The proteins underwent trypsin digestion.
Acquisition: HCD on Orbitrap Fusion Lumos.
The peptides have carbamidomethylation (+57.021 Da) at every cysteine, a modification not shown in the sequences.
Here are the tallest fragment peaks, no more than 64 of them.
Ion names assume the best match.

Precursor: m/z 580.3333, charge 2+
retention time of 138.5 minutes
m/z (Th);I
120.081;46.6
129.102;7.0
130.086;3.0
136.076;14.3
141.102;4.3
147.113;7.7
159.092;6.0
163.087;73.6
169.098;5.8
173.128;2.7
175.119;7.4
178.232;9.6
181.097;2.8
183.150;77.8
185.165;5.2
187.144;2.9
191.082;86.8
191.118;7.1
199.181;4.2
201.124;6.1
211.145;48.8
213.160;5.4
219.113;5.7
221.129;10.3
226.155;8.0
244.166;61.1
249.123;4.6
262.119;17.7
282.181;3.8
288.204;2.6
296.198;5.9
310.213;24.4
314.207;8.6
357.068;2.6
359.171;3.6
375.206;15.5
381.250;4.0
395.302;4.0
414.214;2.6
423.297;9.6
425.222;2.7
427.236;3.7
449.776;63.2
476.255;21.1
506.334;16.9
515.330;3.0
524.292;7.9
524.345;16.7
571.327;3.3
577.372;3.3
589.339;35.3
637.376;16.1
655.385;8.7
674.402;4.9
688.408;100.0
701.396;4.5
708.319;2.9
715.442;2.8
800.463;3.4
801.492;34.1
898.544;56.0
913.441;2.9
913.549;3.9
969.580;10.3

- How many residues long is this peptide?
  It has 10 residues.

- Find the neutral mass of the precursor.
  1158.652 Da, i.e. (m/z − 1.00728) × 2.

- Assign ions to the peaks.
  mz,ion
147.11,y1
244.17,y2
375.21,y3
476.26,y4
589.34,y5
688.41,y6
801.49,y7
898.54,y8
449.78,y8^2+
969.58,y9
191.08,b1
262.12,b2
359.17,b3
571.33,b5
129.10,y1-H2O
130.09,y1-NH3
226.16,y2-H2O
163.09,a1
141.10,internal AP-CO
169.10,internal AP
183.15,internal PI-CO
185.17,internal IV-CO
211.15,internal PI
213.16,internal IV
282.18,internal API
296.20,internal VLT-H2O
310.21,internal PIV
314.21,internal VLT
381.25,internal APIV
423.30,internal PIVL
524.35,internal PIVLT
655.39,internal PIVLTM
120.08,imm(F)

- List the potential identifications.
    [+43.0058]-FAPIVLTMPK (very likely, 90%)